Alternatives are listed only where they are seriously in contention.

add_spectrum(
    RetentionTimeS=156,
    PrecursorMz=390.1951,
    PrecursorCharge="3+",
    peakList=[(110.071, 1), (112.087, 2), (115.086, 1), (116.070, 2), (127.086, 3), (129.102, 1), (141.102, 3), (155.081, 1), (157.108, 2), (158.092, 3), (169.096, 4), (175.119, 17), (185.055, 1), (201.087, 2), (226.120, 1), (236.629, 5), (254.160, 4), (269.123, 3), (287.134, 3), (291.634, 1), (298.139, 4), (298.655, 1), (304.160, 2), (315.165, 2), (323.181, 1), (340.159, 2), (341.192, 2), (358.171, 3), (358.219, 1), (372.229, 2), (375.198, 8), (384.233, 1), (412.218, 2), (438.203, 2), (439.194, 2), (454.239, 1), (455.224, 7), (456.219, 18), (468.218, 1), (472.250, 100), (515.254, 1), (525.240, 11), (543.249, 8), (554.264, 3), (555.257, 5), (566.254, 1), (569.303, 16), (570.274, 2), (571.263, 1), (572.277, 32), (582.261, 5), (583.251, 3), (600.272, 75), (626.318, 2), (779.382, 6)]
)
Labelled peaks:
y1 +R 175.119
y2 +E 304.160
y3 +A 375.198
y4 +P 472.250
y4(2+) 236.629
y5 +P 569.303
y6 +G 626.318
b2 +RP 254.160
b3 +S 341.192
b4 +D 456.219
b5 +S 543.249
b6 +G 600.272
y1-H2O 157.108
y1-NH3 158.092
y2-NH3 287.134
y3-NH3 358.171
y4-H2O 454.239
y4-NH3 455.224
b3-H2O 323.181
b4-NH3 439.194
b5-H2O 525.240
b6-H2O 582.261
b6-NH3 583.251
b6-H2O(2+) 291.634
b7-H2O(2+) 340.159
a5 515.254
a6 572.277
int(GP-CO) 127.086
int(PA-CO) 141.102
int(GP) 155.081
int(PA) 169.096
int(AE) 201.087
int(PAE) 298.139
R-NH3 immonium 112.087
Putative IDs:
* RPSDSGPPAER [99%]
Mods: none
Molecular formula: C47H77N17O18
Mass error: +0.2 ppm
Share of listed intensity explained: 90%
Neutral mass: 1167.563 Da

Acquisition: Peptides were generated by digestion with trypsin. Source instrument: Orbitrap Fusion Lumos.